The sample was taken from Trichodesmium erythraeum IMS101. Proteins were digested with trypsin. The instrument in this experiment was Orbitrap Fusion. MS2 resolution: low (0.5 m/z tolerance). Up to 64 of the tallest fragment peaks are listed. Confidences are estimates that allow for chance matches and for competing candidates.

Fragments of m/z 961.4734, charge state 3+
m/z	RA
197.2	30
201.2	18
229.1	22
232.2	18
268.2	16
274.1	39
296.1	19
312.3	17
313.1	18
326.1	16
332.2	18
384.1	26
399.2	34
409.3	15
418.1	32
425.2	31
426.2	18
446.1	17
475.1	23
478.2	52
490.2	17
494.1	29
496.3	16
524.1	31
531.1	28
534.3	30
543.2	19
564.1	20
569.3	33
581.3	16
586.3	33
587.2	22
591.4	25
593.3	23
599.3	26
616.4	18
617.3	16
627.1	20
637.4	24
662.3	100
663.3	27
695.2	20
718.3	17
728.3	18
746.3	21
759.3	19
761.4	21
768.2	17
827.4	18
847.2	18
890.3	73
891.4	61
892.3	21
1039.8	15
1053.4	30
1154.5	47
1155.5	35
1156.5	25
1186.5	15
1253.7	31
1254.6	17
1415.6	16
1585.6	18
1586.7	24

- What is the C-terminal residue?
  K (lysine).

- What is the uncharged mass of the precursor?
  2881.398 Da = 3 × (m/z − 1.00728).

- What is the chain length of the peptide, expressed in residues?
  A total of 25 residues.

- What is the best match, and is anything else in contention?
  LC(cam)QEMPMPVVLGNC(cam)VTYEVALSLMK
Conf.: 99%

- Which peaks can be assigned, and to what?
  478.2 (y4), 591.4 (y5 +L), 296.1 (y5^2+), 662.3 (y6 +A), 761.4 (y7 +V), 1053.4 (y9 +YE), 1154.5 (y10 +T), 1253.7 (y11 +V), 274.1 (b2 +LC(cam)), 531.1 (b4 +QE), 759.3 (b6 +MP), 890.3 (b7 +M), 494.1 (b8^2+ +P), 384.1 (b3-H2O), 663.3 (y6 13C), 1155.5 (y10 13C), 1254.6 (y11 13C)

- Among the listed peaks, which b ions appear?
  b2, b4, b6, b7 and b8.

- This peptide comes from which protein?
  IMP dehydrogenase subunit (Tery_3306, Q10ZB2), residues 14 to 38.

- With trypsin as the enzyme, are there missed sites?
  Missed cleavages: none.